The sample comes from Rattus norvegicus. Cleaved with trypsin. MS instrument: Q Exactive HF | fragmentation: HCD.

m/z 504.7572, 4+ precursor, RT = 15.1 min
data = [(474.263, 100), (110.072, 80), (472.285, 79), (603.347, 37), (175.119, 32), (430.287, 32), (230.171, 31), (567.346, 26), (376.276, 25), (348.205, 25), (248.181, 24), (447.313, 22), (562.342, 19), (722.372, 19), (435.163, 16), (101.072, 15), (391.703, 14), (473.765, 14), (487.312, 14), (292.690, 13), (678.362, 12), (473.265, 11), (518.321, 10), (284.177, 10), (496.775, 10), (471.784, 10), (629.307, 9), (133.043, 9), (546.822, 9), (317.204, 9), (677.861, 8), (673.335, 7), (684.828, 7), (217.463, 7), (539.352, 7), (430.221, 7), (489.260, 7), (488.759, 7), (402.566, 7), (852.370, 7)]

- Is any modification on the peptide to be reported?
  Yes, namely a TMT 6/10/11-plex tag on the N-terminus, oxidation on M7, carbamidomethylation on C10 and a TMT 6/10/11-plex tag on K13.

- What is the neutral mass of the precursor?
  2015.000 Da, where the mass equals 4 times (m/z − 1.00728).

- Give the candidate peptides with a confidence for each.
  [TMT6plex]-SLHQVEM[Oxidation]SHC[Carbamidomethyl]DAK[TMT6plex] [confident, 99%]

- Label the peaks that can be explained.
  101.072 [Q immonium]; 110.072 [H immonium]; 133.043 [C(cam) immonium]; 230.171 [cleaved tag]; 284.177 [b3++]; 317.204 [b1]; 348.205 [b4++]; 376.276 [y1]; 430.221 [y5++]; 430.287 [b2]; 447.313 [y2]; 488.759 [p-CH4SO++++]; 539.352 [a3]; 562.342 [y3]; 567.346 [b3]; 722.372 [y4]

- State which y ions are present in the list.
  y1, y2, y3, y4 and y5.

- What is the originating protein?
  Nischarin (Nisch, Q4G017), residues 219 to 231.

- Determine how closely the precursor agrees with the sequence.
  We calculate m/z 504.7565, so the error is +1.3 ppm.